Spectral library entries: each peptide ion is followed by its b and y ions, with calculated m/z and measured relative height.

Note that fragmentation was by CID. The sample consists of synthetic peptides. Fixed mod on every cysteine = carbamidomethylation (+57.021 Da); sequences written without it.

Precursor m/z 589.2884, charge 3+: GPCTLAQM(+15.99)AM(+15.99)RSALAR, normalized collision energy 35
175.12|1 <y1>
180.12|1 <y3^2>
246.16|1 <y2>
259.16|1 <y5^2>
315.11|9 <b3>
337.21|3 <y6^2>
359.24|5 <y3>
410.73|2 <y7^2>
416.16|4 <b4>
430.28|4 <y4>
446.25|6 <y8^2>
517.31|8 <y5>
519.76|12 <y9^2>
529.24|11 <b5>
583.79|3 <y10^2>
600.28|3 <b6>
619.31|100 <y11^2>
625.28|4 <b11^2>
668.79|4 <b12^2>
673.41|2 <y6>
675.85|45 <y12^2>
704.31|6 <b13^2>
726.38|74 <y13^2>
728.34|4 <b7>
760.85|6 <b14^2>
796.37|3 <b15^2>
806.39|46 <y14^2>
820.45|1 <y7>
875.38|1 <b8>
891.48|1 <y8>
946.41|1 <b9>
1038.52|1 <y9>
1093.45|1 <b10>
1166.58|1 <y10>
1350.70|1 <y12>
1407.62|1 <b13>
1451.75|1 <y13>

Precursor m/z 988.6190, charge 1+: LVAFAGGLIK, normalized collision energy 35
284.20|1 <b3>
373.28|9 <y3>
430.30|12 <y4>
431.27|3 <b4>
487.32|33 <y5>
502.30|4 <b5>
558.36|30 <y6>
559.32|16 <b6>
616.35|45 <b7>
705.43|41 <y7>
729.43|100 <b8>
776.47|58 <y8>
842.51|38 <b9>
875.53|4 <y9>

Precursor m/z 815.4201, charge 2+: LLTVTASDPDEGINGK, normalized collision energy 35
318.18|8 <y3>
328.22|5 <b3>
415.21|2 <y8^2>
427.29|5 <b4>
431.26|1 <y4>
488.28|13 <y5>
516.24|1 <y10^2>
528.34|6 <b5>
551.75|1 <y11^2>
599.38|18 <b6>
602.28|5 <y12^2>
617.33|11 <y6>
651.81|4 <y13^2>
686.41|8 <b7>
702.34|19 <y14^2>
732.35|1 <y7>
758.88|5 <y15^2>
801.44|47 <b8>
829.41|100 <y8>
898.49|1 <b9>
944.43|56 <y9>
1013.51|11 <b10>
1031.46|86 <y10>
1102.50|51 <y11>
1142.56|8 <b11>
1199.58|2 <b12>
1203.55|60 <y12>
1302.62|9 <y13>
1312.66|23 <b13>
1403.66|6 <y14>
1426.71|10 <b14>
1483.73|2 <b15>

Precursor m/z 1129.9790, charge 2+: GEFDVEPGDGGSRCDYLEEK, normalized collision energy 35
334.14|1 <b3>
405.20|2 <y3>
449.17|4 <b4>
518.28|4 <y4>
548.24|6 <b5>
652.28|1 <b13^2>
657.29|13 <y11^2>
677.28|18 <b6>
681.35|35 <y5>
714.81|1 <y12^2>
732.30|1 <b14^2>
743.32|1 <y13^2>
774.33|2 <b7>
789.81|1 <b15^2>
791.84|89 <y14^2>
796.37|3 <y6>
831.35|1 <b8>
856.37|11 <y15^2>
871.34|1 <b16^2>
905.90|81 <y16^2>
927.88|1 <b17^2>
946.38|15 <b9>
956.40|4 <y7>
963.41|9 <y17^2>
992.40|5 <b18^2>
1003.40|1 <b10>
1056.93|10 <b19^2>
1060.42|1 <b11>
1112.50|10 <y8>
1147.45|1 <b12>
1199.54|2 <y9>
1256.56|3 <y10>
1303.55|4 <b13>
1313.58|100 <y11>
1428.61|3 <y12>
1463.59|2 <b14>
1485.63|4 <y13>
1578.61|34 <b15>
1582.68|64 <y14>
1711.72|6 <y15>
1741.68|5 <b16>
1810.79|1 <y16>
1854.76|7 <b17>
1925.82|1 <y17>
1983.80|12 <b18>

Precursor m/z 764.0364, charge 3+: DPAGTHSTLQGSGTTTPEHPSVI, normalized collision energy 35
231.17|1 <y2>
284.12|2 <b3>
290.13|1 <b6^2>
318.20|1 <y3>
341.15|1 <b4>
341.18|1 <y6^2>
384.17|1 <b8^2>
389.71|2 <y7^2>
415.26|10 <y4>
440.23|3 <y8^2>
440.71|3 <b9^2>
442.19|1 <b5>
504.74|16 <b10^2>
533.25|6 <b11^2>
541.28|4 <y10^2>
552.31|6 <y5>
569.79|2 <y11^2>
576.77|13 <b12^2>
579.25|2 <b6>
605.28|10 <b13^2>
613.31|3 <y12^2>
641.82|9 <y13^2>
655.80|32 <b14^2>
666.28|2 <b7>
681.36|7 <y6>
705.85|7 <y14^2>
706.33|39 <b15^2>
756.85|1 <b16^2>
767.33|1 <b8>
778.41|100 <y7>
805.38|1 <b17^2>
812.91|1 <y16^2>
856.43|1 <y17^2>
869.90|9 <b18^2>
879.46|46 <y8>
880.42|29 <b9>
924.96|1 <y18^2>
938.43|19 <b19^2>
975.48|1 <y19^2>
980.50|25 <y9>
1003.99|2 <y20^2>
1008.47|13 <b10>
1030.47|6 <b21^2>
1039.51|1 <y21^2>
1065.50|4 <b11>
1080.00|23 <b22^2>
1081.55|19 <y10>
1138.57|8 <y11>
1152.53|7 <b12>
1209.55|4 <b13>
1225.61|1 <y12>
1282.63|3 <y13>
1310.60|2 <b14>
1411.64|1 <b15>
1512.69|1 <b16>

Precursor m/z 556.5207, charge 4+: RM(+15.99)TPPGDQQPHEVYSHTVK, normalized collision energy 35
162.10|1 <y4^3>
174.12|1 <y3^2>
191.11|1 <y5^3>
203.10|2 <b3^2>
242.65|3 <y4^2>
245.47|2 <y6^3>
246.18|1 <y2>
251.63|9 <b4^2>
278.49|2 <y7^3>
286.16|3 <y5^2>
300.15|3 <b5^2>
304.14|7 <b2>
328.66|5 <b6^2>
347.23|2 <y3>
367.19|8 <y9^3>
386.18|7 <b7^2>
399.54|5 <y10^3>
405.19|47 <b3>
417.23|3 <y7^2>
421.20|2 <b11^3>
442.23|4 <y11^3>
450.21|10 <b8^2>
464.21|5 <b12^3>
484.29|8 <y4>
484.91|16 <y12^3>
497.23|7 <b13^3>
502.24|14 <b4>
514.23|25 <b9^2>
523.25|22 <y13^3>
542.26|17 <y14^3>
550.28|46 <y9^2>
571.32|6 <y5>
574.61|10 <y15^3>
580.60|4 <b15^3>
598.81|76 <y10^2>
599.30|76 <b5>
606.96|69 <y16^3>
626.28|5 <b16^3>
631.29|4 <b11^2>
640.65|3 <y17^3>
656.32|18 <b6>
659.97|3 <b17^3>
662.84|14 <y11^2>
689.66|5 <y18^3>
692.99|7 <b18^3>
695.81|8 <b12^2>
726.87|31 <y12^2>
734.38|11 <y6>
745.35|8 <b13^2>
771.35|10 <b7>
784.38|34 <y13^2>
812.89|100 <y14^2>
826.88|1 <b14^2>
833.45|2 <y7>
861.42|98 <y15^2>
870.39|2 <b15^2>
899.40|2 <b8>
909.94|2 <y16^2>
938.92|1 <b16^2>
960.47|1 <y17^2>
962.49|2 <y8>
1027.46|1 <b9>
1033.98|1 <y18^2>
1196.61|1 <y10>
1324.66|1 <y11>

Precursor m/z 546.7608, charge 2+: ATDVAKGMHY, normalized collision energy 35
173.09|4 <b2>
182.08|5 <y1>
288.12|21 <b3>
318.15|1 <y5^2>
319.14|19 <y2>
353.67|2 <y6^2>
387.19|13 <b4>
403.20|19 <y7^2>
450.18|2 <y3>
456.22|100 <b9^2>
458.22|15 <b5>
460.72|47 <y8^2>
507.20|46 <y4>
511.24|26 <y9^2>
586.32|2 <b6>
635.30|27 <y5>
643.34|3 <b7>
706.33|61 <y6>
774.38|26 <b8>
805.40|15 <y7>
911.44|12 <b9>
920.43|23 <y8>
1021.48|1 <y9>

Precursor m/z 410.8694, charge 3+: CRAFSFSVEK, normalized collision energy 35
147.11|16 <y1>
159.07|9 <b2^2>
188.12|3 <y3^2>
194.59|12 <b3^2>
231.63|7 <y4^2>
268.13|18 <b4^2>
276.16|11 <y2>
305.17|41 <y5^2>
311.64|40 <b5^2>
317.14|4 <b2>
348.68|30 <y6^2>
375.22|30 <y3>
385.18|36 <b6^2>
388.18|75 <b3>
422.22|11 <y7^2>
428.69|10 <b7^2>
462.26|100 <y4>
478.23|10 <b8^2>
535.24|36 <b4>
542.75|73 <b9^2>
609.32|46 <y5>
622.28|31 <b5>
696.36|19 <y6>
769.35|8 <b6>
843.42|1 <y7>
856.38|1 <b7>
914.46|1 <y8>
955.45|1 <b8>

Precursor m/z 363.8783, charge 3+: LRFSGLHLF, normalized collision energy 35
135.60|1 <b2^2>
166.09|27 <y1>
208.62|1 <y3^2>
209.13|3 <b3^2>
265.16|9 <y4^2>
270.19|30 <b2>
279.17|14 <y2>
281.16|14 <b5^2>
293.67|37 <y5^2>
337.19|12 <y6^2>
337.70|7 <b6^2>
410.72|23 <y7^2>
416.23|20 <y3>
417.26|23 <b3>
462.77|100 <b8^2>
488.77|77 <y8^2>
504.29|17 <b4>
529.31|35 <y4>
561.31|9 <b5>
586.33|75 <y5>
673.37|6 <y6>
674.40|5 <b6>
811.46|1 <b7>
820.44|1 <y7>

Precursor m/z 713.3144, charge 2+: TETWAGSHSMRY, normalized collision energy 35
231.10|7 <b2>
332.15|9 <b3>
338.18|8 <y2>
390.68|1 <y6^2>
419.19|4 <y7^2>
454.71|10 <y8^2>
469.22|14 <y3>
479.21|1 <b9^2>
518.22|2 <b4>
547.75|28 <y9^2>
556.25|34 <y4>
589.26|29 <b5>
598.27|100 <y10^2>
622.78|49 <b11^2>
646.28|2 <b6>
662.79|5 <y11^2>
693.31|25 <y5>
733.32|1 <b7>
780.35|18 <y6>
837.37|98 <y7>
870.37|11 <b8>
908.40|69 <y8>
957.41|8 <b9>
1088.45|3 <b10>
1094.48|21 <y9>
1195.53|14 <y10>
1324.57|1 <y11>